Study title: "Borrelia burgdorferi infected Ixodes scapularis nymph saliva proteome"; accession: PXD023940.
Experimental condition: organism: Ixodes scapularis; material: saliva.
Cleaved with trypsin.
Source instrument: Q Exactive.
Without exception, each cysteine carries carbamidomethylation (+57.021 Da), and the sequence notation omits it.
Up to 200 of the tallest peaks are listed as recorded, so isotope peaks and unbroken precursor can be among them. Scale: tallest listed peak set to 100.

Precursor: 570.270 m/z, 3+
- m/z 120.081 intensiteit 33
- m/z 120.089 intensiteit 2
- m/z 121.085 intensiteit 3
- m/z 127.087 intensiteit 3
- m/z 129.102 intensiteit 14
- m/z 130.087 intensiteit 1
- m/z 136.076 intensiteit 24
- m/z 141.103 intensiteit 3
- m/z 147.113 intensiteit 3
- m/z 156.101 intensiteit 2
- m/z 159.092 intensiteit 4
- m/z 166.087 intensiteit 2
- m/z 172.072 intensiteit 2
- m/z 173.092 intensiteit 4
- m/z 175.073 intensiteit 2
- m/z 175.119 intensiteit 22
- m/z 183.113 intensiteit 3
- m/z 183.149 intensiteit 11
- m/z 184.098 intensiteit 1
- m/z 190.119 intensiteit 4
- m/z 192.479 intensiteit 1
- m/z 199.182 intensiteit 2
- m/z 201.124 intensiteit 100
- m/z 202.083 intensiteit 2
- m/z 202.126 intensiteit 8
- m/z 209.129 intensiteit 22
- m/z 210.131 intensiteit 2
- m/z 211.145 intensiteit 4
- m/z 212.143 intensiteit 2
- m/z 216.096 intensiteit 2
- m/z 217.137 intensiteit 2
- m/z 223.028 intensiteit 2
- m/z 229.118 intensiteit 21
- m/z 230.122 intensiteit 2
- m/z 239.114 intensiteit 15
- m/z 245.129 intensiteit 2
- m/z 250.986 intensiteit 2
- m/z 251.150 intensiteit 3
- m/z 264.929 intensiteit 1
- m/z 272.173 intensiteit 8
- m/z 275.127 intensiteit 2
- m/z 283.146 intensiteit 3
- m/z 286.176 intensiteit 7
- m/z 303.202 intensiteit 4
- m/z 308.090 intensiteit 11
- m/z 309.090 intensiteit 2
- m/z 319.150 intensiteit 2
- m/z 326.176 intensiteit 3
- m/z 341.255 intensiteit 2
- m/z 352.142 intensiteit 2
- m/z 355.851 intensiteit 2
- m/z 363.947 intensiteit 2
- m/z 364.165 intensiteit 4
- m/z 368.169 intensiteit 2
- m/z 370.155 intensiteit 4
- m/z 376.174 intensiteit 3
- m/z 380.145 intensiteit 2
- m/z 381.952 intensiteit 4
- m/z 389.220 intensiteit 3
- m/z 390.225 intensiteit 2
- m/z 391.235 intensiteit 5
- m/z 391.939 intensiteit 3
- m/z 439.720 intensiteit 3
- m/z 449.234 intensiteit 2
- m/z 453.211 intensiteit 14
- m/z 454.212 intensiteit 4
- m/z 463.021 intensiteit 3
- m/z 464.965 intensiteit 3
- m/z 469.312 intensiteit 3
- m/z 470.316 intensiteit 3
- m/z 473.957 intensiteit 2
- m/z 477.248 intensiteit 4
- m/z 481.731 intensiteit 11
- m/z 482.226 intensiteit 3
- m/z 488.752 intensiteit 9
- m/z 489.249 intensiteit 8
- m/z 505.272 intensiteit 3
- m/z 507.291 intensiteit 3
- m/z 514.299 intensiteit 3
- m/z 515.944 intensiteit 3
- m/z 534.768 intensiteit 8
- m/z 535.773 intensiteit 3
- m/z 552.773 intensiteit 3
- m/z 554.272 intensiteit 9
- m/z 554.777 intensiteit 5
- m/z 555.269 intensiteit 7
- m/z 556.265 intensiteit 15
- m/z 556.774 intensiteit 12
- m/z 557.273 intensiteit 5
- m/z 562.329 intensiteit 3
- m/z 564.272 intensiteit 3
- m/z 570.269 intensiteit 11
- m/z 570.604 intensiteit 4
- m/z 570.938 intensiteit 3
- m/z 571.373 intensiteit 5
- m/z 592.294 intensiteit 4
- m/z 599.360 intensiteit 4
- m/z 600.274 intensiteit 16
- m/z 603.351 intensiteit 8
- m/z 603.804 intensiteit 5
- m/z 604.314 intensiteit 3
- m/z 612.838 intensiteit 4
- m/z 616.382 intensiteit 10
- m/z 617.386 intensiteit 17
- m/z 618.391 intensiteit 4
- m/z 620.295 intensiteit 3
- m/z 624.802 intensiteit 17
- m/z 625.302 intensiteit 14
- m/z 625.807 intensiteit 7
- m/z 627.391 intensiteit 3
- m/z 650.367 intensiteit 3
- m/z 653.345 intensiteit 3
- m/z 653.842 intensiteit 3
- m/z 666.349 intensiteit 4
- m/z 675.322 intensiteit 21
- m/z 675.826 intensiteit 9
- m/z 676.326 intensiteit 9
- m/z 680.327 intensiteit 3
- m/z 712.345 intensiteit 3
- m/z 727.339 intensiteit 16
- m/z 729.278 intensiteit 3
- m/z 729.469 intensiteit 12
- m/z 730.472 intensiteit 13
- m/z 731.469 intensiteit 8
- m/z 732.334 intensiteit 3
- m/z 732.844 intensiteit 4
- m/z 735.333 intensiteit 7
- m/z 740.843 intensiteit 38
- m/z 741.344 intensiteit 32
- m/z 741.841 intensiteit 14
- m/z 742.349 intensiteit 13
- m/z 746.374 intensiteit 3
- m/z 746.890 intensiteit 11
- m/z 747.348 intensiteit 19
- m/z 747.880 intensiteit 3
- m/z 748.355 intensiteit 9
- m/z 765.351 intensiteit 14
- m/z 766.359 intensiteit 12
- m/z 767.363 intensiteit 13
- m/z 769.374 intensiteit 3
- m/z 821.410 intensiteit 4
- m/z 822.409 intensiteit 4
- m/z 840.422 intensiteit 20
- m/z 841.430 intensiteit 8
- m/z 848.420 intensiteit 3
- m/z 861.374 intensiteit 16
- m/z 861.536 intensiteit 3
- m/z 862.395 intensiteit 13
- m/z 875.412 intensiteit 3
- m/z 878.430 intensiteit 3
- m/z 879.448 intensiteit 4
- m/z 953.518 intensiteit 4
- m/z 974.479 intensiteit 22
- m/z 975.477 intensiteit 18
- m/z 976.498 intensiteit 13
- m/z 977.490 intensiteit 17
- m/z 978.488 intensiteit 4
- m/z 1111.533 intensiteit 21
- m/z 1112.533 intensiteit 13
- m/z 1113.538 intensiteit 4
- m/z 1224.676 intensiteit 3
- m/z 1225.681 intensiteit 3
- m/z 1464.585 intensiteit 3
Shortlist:
1. DLMTHHLNFFYDR, probability 99%
Modifications: none
Matched intensity: 51%
Cleavages seen: 10 of 12
Neutral mass: 1707.788 Da
Order not shown by the fragments: D1-L2, Y11-D12
Annotated peaks: 120.081 [F immonium], 121.085 [F immonium M+1], 136.076 [Y immonium], 175.119 [y1], 201.124 [a2], 202.126 [a2 M+1], 229.118 [b2], 230.122 [b2 M+1], 239.114 [int. TH], 251.150 [int. HL], 275.127 [int. HH], 352.142 [int. MTH-H2O], 368.169 [b6++], 370.155 [int. MTH], 376.174 [int. THH], 453.211 [y3], 454.212 [y3 M+1], 481.731 [b8++], 556.265 [y8++], 564.272 [p-H2O+++], 570.269 [p+++], 570.604 [p+++ M+1], 570.938 [p+++ M+2], 600.274 [y4], 620.295 [b10-NH3++], 624.802 [y9++], 625.302 [y9++ M+1], 625.807 [y9++ M+2], 675.322 [y10++], 675.826 [y10++ M+1], 676.326 [y10++ M+2], 732.334 [y11-NH3++], 735.333 [b6], 740.843 [y11++], 741.344 [y11++ M+1], 741.841 [y11++ M+2], 742.349 [y11++ M+3], 747.348 [y5], 748.355 [y5 M+1], 848.420 [b7], 974.479 [y7], 975.477 [y7 M+1], 1111.533 [y8], 1112.533 [y8 M+1], 1113.538 [y8 M+2]